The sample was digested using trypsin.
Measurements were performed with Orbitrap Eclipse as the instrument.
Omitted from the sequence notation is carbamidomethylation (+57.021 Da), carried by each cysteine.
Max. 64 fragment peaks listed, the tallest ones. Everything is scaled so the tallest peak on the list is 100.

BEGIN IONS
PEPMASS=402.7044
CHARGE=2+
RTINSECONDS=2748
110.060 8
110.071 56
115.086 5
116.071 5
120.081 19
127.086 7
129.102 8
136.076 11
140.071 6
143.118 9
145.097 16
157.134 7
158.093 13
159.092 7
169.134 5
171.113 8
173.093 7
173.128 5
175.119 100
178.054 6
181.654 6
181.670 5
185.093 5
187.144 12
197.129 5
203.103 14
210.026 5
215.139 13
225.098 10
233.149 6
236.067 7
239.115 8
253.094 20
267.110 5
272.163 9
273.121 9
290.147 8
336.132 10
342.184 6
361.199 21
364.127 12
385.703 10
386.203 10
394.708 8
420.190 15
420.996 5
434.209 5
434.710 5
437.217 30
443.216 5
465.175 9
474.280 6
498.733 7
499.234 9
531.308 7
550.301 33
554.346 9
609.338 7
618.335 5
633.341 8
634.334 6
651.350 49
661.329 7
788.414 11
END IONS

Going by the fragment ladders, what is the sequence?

Given a precursor m/z of 402.7044 and a charge of 2+, the neutral mass equals 803.394 Da.

y series (read from the C-terminus; start 19.018, water plus a proton):
y1 175.119: +156.101 = R
y2 361.199: +186.080 = W
y3 474.280: +113.081 = L/I
y4 531.308: +57.028 = G
y5 618.335: +87.027 = S
How far from the last y ion to MH+? 186.07 = a gap that could be W, or A + D, or E + G

From these steps alone: <186.07>SGLWR. L is written for L/I.

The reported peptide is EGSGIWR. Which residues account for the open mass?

186.07: EG, 186.064 by calculation
Calculated mass 803.393 Da; observed 803.394 Da.

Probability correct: 99%
Peak annotations: y1 +R at 175.12, y2 +W at 361.20, y3 +I at 474.28, y4 +G at 531.31, y5 +S at 618.34, y1-NH3 at 158.09, immonium W at 159.09